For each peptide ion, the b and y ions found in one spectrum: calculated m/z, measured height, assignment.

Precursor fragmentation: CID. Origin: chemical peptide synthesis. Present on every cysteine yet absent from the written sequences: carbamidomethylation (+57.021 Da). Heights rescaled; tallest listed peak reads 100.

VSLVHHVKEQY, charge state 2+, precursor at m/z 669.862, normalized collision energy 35
m/z=268.663, I=2 <b5^2>
m/z=300.192, I=6 <b3>
m/z=310.140, I=6 <y2>
m/z=399.260, I=4 <b4>
m/z=402.206, I=3 <y6^2>
m/z=439.182, I=4 <y3>
m/z=450.774, I=7 <b8^2>
m/z=470.735, I=26 <y7^2>
m/z=515.296, I=5 <b9^2>
m/z=520.270, I=15 <y8^2>
m/z=536.319, I=27 <b5>
m/z=567.277, I=41 <y4>
m/z=576.812, I=29 <y9^2>
m/z=579.325, I=100 <b10^2>
m/z=620.328, I=23 <y10^2>
m/z=673.378, I=8 <b6>
m/z=772.446, I=61 <b7>
m/z=803.405, I=55 <y6>
m/z=900.541, I=27 <b8>
m/z=940.464, I=59 <y7>
m/z=1029.584, I=8 <b9>
m/z=1039.532, I=9 <y8>
m/z=1152.616, I=3 <y9>
m/z=1157.643, I=1 <b10>

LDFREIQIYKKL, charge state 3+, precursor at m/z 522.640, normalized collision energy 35
m/z=229.118, I=10 <b2>
m/z=260.197, I=10 <y2>
m/z=276.181, I=2 <y4^2>
m/z=332.723, I=6 <y5^2>
m/z=387.711, I=8 <b6^2>
m/z=388.292, I=12 <y3>
m/z=396.753, I=10 <y6^2>
m/z=451.740, I=12 <b7^2>
m/z=453.295, I=16 <y7^2>
m/z=508.282, I=18 <b8^2>
m/z=551.355, I=20 <y4>
m/z=589.814, I=2 <b9^2>
m/z=595.866, I=6 <y9^2>
m/z=661.330, I=29 <b5>
m/z=664.439, I=29 <y5>
m/z=669.401, I=88 <y10^2>
m/z=717.909, I=33 <b11^2>
m/z=726.914, I=100 <y11^2>
m/z=774.414, I=14 <b6>
m/z=792.498, I=8 <y6>
m/z=902.473, I=12 <b7>
m/z=1015.557, I=4 <b8>
m/z=1178.620, I=2 <b9>

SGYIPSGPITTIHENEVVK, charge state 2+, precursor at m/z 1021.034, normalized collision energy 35
m/z=308.124, I=3 <b3>
m/z=421.208, I=2 <b4>
m/z=588.335, I=2 <y5>
m/z=662.314, I=1 <b7>
m/z=690.380, I=2 <y12^2>
m/z=717.378, I=3 <y6>
m/z=718.891, I=5 <y13^2>
m/z=762.407, I=2 <y14^2>
m/z=810.933, I=100 <y15^2>
m/z=854.437, I=11 <y7>
m/z=867.475, I=7 <y16^2>
m/z=872.451, I=2 <b9>
m/z=898.447, I=2 <b17^2>
m/z=947.981, I=4 <b18^2>
m/z=949.007, I=2 <y17^2>
m/z=967.521, I=10 <y8>
m/z=973.499, I=1 <b10>
m/z=977.518, I=2 <y18^2>
m/z=1068.568, I=5 <y9>
m/z=1169.616, I=9 <y10>
m/z=1187.631, I=1 <b12>
m/z=1324.690, I=2 <b13>
m/z=1379.753, I=9 <y12>
m/z=1436.774, I=5 <y13>
m/z=1453.732, I=1 <b14>
m/z=1523.806, I=2 <y14>
m/z=1620.859, I=28 <y15>
m/z=1795.886, I=1 <b17>

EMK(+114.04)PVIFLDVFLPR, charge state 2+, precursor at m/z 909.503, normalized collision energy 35
m/z=272.172, I=9 <y2>
m/z=385.256, I=21 <y3>
m/z=503.228, I=48 <b3>
m/z=503.790, I=9 <y8^2>
m/z=532.324, I=16 <y4>
m/z=631.393, I=12 <y5>
m/z=699.349, I=4 <b5>
m/z=746.420, I=15 <y6>
m/z=779.461, I=49 <y12^2>
m/z=812.433, I=11 <b6>
m/z=822.447, I=1 <b13^2>
m/z=844.981, I=4 <y13^2>
m/z=859.504, I=15 <y7>
m/z=959.502, I=4 <b7>
m/z=1006.572, I=47 <y8>
m/z=1072.586, I=4 <b8>
m/z=1119.656, I=15 <y9>
m/z=1187.613, I=3 <b9>
m/z=1218.724, I=1 <y10>
m/z=1286.681, I=4 <b10>
m/z=1315.777, I=100 <y11>
m/z=1433.750, I=3 <b11>
m/z=1546.834, I=7 <b12>

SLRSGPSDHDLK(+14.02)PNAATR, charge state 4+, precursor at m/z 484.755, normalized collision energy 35
m/z=175.119, I=2 <y1>
m/z=201.123, I=2 <b2>
m/z=276.167, I=1 <y2>
m/z=299.669, I=2 <b6^2>
m/z=315.172, I=3 <y6^2>
m/z=333.858, I=1 <y9^3>
m/z=343.185, I=5 <b7^2>
m/z=347.204, I=3 <y3>
m/z=357.224, I=5 <b3>
m/z=379.544, I=100 <y10^3>
m/z=386.227, I=6 <y7^2>
m/z=400.698, I=3 <b8^2>
m/z=418.241, I=16 <y4>
m/z=436.562, I=2 <b12^3>
m/z=442.769, I=61 <y8^2>
m/z=444.257, I=2 <b4>
m/z=446.897, I=5 <y12^3>
m/z=469.228, I=26 <b9^2>
m/z=479.248, I=2 <y13^3>
m/z=498.255, I=3 <y14^3>
m/z=500.283, I=48 <y9^2>
m/z=501.278, I=18 <b5>
m/z=526.741, I=21 <b10^2>
m/z=527.266, I=16 <y15^3>
m/z=530.606, I=1 <b15^3>
m/z=532.284, I=3 <y5>
m/z=554.285, I=1 <b16^3>
m/z=568.812, I=27 <y10^2>
m/z=579.299, I=3 <y16^3>
m/z=583.283, I=4 <b11^2>
m/z=587.967, I=6 <b17^3>
m/z=598.331, I=2 <b6>
m/z=616.994, I=4 <y17^3>
m/z=626.326, I=9 <y11^2>
m/z=629.337, I=24 <y6>
m/z=654.339, I=3 <b12^2>
m/z=669.842, I=6 <y12^2>
m/z=685.363, I=5 <b7>
m/z=702.865, I=3 <b13^2>
m/z=771.447, I=1 <y7>
m/z=800.390, I=31 <b8>
m/z=830.924, I=1 <b16^2>
m/z=884.531, I=2 <y8>

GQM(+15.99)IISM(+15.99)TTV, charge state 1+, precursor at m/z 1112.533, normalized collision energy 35
m/z=333.123, I=3 <b3>
m/z=446.207, I=14 <b4>
m/z=467.217, I=4 <y4>
m/z=554.249, I=17 <y5>
m/z=559.291, I=54 <b5>
m/z=646.323, I=17 <b6>
m/z=667.333, I=17 <y6>
m/z=780.417, I=10 <y7>
m/z=793.358, I=55 <b7>
m/z=894.406, I=71 <b8>
m/z=927.453, I=21 <y8>
m/z=995.454, I=100 <b9>

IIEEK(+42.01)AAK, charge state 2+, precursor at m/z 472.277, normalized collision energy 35
m/z=147.113, I=3 <y1>
m/z=218.150, I=2 <y2>
m/z=227.175, I=24 <b2>
m/z=289.187, I=3 <y3>
m/z=294.671, I=5 <y5^2>
m/z=356.218, I=5 <b3>
m/z=359.193, I=4 <y6^2>
m/z=399.224, I=1 <b7^2>
m/z=415.735, I=3 <y7^2>
m/z=459.293, I=5 <y4>
m/z=485.261, I=3 <b4>
m/z=588.335, I=10 <y5>
m/z=655.366, I=2 <b5>
m/z=717.378, I=100 <y6>
m/z=726.403, I=4 <b6>
m/z=797.440, I=7 <b7>
m/z=830.462, I=4 <y7>

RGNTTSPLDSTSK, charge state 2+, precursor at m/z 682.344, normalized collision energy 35
m/z=234.145, I=9 <y2>
m/z=325.671, I=2 <y6^2>
m/z=328.173, I=1 <b3>
m/z=335.193, I=5 <y3>
m/z=414.222, I=1 <b8^2>
m/z=422.225, I=46 <y4>
m/z=429.220, I=3 <b4>
m/z=468.238, I=1 <y9^2>
m/z=471.736, I=3 <b9^2>
m/z=515.252, I=3 <b10^2>
m/z=518.761, I=2 <y10^2>
m/z=530.268, I=8 <b5>
m/z=537.251, I=11 <y5>
m/z=565.775, I=3 <b11^2>
m/z=575.783, I=1 <y11^2>
m/z=604.294, I=4 <y12^2>
m/z=609.291, I=4 <b12^2>
m/z=617.300, I=32 <b6>
m/z=650.336, I=18 <y6>
m/z=714.353, I=1 <b7>
m/z=747.388, I=18 <y7>
m/z=827.437, I=18 <b8>
m/z=834.420, I=8 <y8>
m/z=935.468, I=3 <y9>
m/z=942.464, I=100 <b9>
m/z=1029.496, I=13 <b10>
m/z=1036.516, I=1 <y10>
m/z=1130.544, I=19 <b11>
m/z=1207.580, I=4 <y12>
m/z=1217.576, I=17 <b12>

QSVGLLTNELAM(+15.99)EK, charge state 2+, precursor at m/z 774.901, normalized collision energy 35
m/z=276.155, I=6 <y2>
m/z=315.166, I=7 <b3>
m/z=372.188, I=3 <b4>
m/z=423.191, I=29 <y3>
m/z=425.702, I=1 <y7^2>
m/z=476.226, I=2 <y8^2>
m/z=485.272, I=7 <b5>
m/z=494.228, I=36 <y4>
m/z=532.768, I=2 <y9^2>
m/z=589.310, I=3 <y10^2>
m/z=598.356, I=8 <b6>
m/z=607.312, I=20 <y5>
m/z=617.821, I=10 <y11^2>
m/z=667.355, I=21 <y12^2>
m/z=699.404, I=8 <b7>
m/z=710.871, I=21 <y13^2>
m/z=736.355, I=17 <y6>
m/z=813.446, I=4 <b8>
m/z=850.398, I=40 <y7>
m/z=942.489, I=5 <b9>
m/z=951.445, I=100 <y8>
m/z=1055.573, I=7 <b10>
m/z=1064.529, I=85 <y9>
m/z=1126.610, I=8 <b11>
m/z=1177.613, I=10 <y10>
m/z=1234.635, I=32 <y11>
m/z=1273.646, I=7 <b12>
m/z=1333.703, I=12 <y12>
m/z=1402.688, I=8 <b13>
m/z=1420.735, I=2 <y13>

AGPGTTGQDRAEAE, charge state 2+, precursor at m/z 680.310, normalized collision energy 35
m/z=219.098, I=10 <y2>
m/z=348.140, I=4 <y3>
m/z=384.188, I=3 <b5>
m/z=419.177, I=3 <y4>
m/z=438.196, I=2 <y8^2>
m/z=471.225, I=2 <b10^2>
m/z=485.235, I=19 <b6>
m/z=506.744, I=6 <b11^2>
m/z=539.244, I=2 <y10^2>
m/z=542.257, I=4 <b7>
m/z=571.265, I=65 <b12^2>
m/z=575.278, I=22 <y5>
m/z=606.784, I=100 <b13^2>
m/z=616.281, I=4 <y12^2>
m/z=644.792, I=3 <y13^2>
m/z=670.315, I=4 <b8>
m/z=690.305, I=17 <y6>
m/z=785.342, I=8 <b9>
m/z=818.364, I=7 <y7>
m/z=875.385, I=52 <y8>
m/z=941.444, I=5 <b10>
m/z=976.433, I=12 <y9>
m/z=1012.481, I=12 <b11>
m/z=1141.523, I=28 <b12>
m/z=1212.560, I=2 <b13>

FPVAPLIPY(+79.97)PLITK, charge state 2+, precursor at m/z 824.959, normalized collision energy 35
m/z=248.160, I=2 <y2>
m/z=344.197, I=4 <b3>
m/z=361.245, I=1 <y3>
m/z=415.234, I=22 <b4>
m/z=456.236, I=3 <y7^2>
m/z=512.287, I=2 <b5>
m/z=512.778, I=3 <y8^2>
m/z=571.381, I=5 <y5>
m/z=617.846, I=14 <y10^2>
m/z=625.371, I=19 <b6>
m/z=653.365, I=8 <y11^2>
m/z=738.455, I=47 <b7>
m/z=751.425, I=4 <y13^2>
m/z=814.411, I=1 <y6>
m/z=911.464, I=100 <y7>
m/z=1024.548, I=34 <y8>
m/z=1078.537, I=2 <b9>
m/z=1137.632, I=6 <y9>
m/z=1234.685, I=99 <y10>
m/z=1288.674, I=4 <b11>
m/z=1305.722, I=14 <y11>
m/z=1401.758, I=9 <b12>
m/z=1404.790, I=5 <y12>
m/z=1502.806, I=1 <b13>

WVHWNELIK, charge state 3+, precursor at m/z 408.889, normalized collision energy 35
m/z=130.602, I=15 <y2^2>
m/z=147.113, I=12 <y1>
m/z=187.144, I=2 <y3^2>
m/z=260.197, I=18 <y2>
m/z=286.155, I=1 <b2>
m/z=308.687, I=1 <y5^2>
m/z=362.172, I=3 <b5^2>
m/z=373.281, I=25 <y3>
m/z=401.727, I=10 <y6^2>
m/z=423.214, I=5 <b3>
m/z=426.693, I=5 <b6^2>
m/z=470.256, I=15 <y7^2>
m/z=483.235, I=6 <b7^2>
m/z=502.324, I=15 <y4>
m/z=519.790, I=100 <y8^2>
m/z=539.777, I=20 <b8^2>
m/z=616.366, I=6 <y5>
m/z=802.446, I=6 <y6>
m/z=965.463, I=2 <b7>

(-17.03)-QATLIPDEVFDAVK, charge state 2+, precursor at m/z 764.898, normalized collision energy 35
m/z=284.124, I=1 <b3>
m/z=397.208, I=21 <b4>
m/z=510.292, I=35 <b5>
m/z=566.798, I=1 <y10^2>
m/z=579.314, I=1 <y5>
m/z=1019.504, I=100 <y9>
m/z=1132.589, I=3 <y10>
m/z=1382.684, I=3 <b13>